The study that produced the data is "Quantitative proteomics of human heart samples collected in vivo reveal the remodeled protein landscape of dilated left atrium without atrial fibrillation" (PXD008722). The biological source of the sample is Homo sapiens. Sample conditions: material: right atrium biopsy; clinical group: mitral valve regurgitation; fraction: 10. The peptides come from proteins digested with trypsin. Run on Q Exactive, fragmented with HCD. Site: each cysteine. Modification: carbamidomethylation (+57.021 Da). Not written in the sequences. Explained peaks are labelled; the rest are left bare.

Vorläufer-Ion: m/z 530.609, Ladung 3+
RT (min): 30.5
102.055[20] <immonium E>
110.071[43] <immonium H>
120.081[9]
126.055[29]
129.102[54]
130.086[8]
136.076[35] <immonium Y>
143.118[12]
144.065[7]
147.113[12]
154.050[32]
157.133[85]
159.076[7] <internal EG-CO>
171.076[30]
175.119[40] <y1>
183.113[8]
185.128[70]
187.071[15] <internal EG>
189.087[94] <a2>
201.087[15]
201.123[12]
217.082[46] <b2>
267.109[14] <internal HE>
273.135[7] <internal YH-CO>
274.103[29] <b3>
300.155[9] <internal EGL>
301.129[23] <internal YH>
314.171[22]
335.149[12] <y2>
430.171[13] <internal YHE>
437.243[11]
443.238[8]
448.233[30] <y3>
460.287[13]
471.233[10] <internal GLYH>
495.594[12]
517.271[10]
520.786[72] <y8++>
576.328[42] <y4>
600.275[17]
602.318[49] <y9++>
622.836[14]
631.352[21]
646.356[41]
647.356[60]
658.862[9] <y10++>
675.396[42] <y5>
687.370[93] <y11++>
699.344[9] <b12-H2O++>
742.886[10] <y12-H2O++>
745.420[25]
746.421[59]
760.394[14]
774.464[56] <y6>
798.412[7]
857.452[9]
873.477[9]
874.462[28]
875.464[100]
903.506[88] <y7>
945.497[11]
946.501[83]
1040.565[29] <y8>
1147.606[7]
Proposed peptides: {"SEGLYHEVVKLCR": "99%"}
Mods: only the fixed ones
Monoisotopic mass: 1588.8032 Da
Cleavages seen: 11 of 12
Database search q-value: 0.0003
Source protein: Histone-lysine N-methyltransferase SMYD1 (SMYD1, Q8NB12)
Neutral mass: 1588.805 Da
Residues the ladder does not order: S1-E2
Looks chimeric with: IAEVDASVVR (2+, m/z 529.80): b2 185.128, b3 314.171, y4 460.287, y6 646.356, y7 745.420, y8 874.462, y9 945.497